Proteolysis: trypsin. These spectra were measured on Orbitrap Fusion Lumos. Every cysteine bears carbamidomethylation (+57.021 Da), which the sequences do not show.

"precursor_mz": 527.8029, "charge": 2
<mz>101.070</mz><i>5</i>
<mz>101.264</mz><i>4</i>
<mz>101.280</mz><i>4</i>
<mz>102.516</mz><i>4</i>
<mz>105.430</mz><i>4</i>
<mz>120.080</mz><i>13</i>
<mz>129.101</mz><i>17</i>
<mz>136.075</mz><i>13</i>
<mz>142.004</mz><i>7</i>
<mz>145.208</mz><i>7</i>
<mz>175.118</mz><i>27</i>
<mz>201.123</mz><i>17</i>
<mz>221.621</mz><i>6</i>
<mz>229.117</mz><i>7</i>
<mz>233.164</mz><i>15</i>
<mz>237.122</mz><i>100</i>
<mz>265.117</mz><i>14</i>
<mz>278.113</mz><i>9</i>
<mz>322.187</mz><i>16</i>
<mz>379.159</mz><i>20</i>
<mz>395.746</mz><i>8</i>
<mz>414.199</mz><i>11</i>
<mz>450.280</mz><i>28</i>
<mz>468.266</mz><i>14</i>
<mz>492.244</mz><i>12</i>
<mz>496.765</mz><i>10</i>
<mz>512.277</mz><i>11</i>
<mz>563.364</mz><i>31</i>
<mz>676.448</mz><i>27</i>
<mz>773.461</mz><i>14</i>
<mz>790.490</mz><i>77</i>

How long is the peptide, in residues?
The peptide has 8 residues.

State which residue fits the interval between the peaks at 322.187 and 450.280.
Difference 128.093, in line with lysine (K) (residue mass 128.095).

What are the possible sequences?
TYNLIKFR (prob. 99%)

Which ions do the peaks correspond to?
imm F = 120.080 | imm Y = 136.075 | y1 = 175.118 | a2 = 237.122 | b2 = 265.117 | YN internal = 278.113 | y2 = 322.187 | b3 = 379.159 | y6^2 = 395.746 | y3 = 450.280 | b4 = 492.244 | y4 = 563.364 | y5 = 676.448 | y6-17 = 773.461 | y6 = 790.490

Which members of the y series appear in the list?
y1, y2, y3, y4, y5 and y6.